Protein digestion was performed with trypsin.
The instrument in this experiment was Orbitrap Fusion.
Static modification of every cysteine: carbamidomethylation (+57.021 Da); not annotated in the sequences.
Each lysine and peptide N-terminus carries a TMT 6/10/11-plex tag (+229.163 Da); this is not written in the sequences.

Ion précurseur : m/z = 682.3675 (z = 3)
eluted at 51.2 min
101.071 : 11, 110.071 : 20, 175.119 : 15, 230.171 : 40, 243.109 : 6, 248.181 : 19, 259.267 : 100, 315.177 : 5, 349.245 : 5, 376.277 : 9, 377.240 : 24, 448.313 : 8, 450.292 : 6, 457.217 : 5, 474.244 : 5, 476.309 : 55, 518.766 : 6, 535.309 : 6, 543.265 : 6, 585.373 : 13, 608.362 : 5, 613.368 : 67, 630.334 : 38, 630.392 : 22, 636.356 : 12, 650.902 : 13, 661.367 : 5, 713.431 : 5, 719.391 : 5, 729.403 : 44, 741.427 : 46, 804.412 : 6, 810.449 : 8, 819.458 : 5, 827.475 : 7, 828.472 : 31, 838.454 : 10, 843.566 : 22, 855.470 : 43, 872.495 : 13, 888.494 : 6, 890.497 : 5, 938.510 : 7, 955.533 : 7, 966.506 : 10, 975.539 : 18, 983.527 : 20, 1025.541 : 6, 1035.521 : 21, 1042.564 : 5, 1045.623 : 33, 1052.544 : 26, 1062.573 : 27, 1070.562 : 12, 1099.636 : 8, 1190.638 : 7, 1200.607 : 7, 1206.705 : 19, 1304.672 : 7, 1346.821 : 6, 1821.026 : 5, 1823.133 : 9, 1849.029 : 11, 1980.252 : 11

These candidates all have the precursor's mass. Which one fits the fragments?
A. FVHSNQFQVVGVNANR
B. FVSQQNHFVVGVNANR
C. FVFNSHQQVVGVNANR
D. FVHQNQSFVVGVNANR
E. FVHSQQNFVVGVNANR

D, that is, FVHQNQSFVVGVNANR.

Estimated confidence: 99%
Assigned peaks: 175.119 = y1+ +R | 474.244 = y4+ +NAN | 630.334 = y6+ +GV | 729.403 = y7+ +V | 828.472 = y8+ +V | 975.539 = y9+ +F | 1062.573 = y10+ +S | 1190.638 = y11+ +Q | 1304.672 = y12+ +N | 377.240 = b1+ +F | 476.309 = b2+ +V | 613.368 = b3+ +H | 741.427 = b4+ +Q | 855.470 = b5+ +N | 983.527 = b6+ +Q | 1070.562 = b7+ +S | 457.217 = y4-NH3+ | 966.506 = b6-NH3+ | 1052.544 = b7-H2O+ | 1200.607 = b8-NH3+ | 349.245 = a1+ | 448.313 = a2+ | 585.373 = a3+ | 713.431 = a4+ | 827.475 = a5+ | 955.533 = a6+ | 1042.564 = a7+ | 243.109 = int. QN | 101.071 = imm Q | 110.071 = imm H | 230.171 = tag ion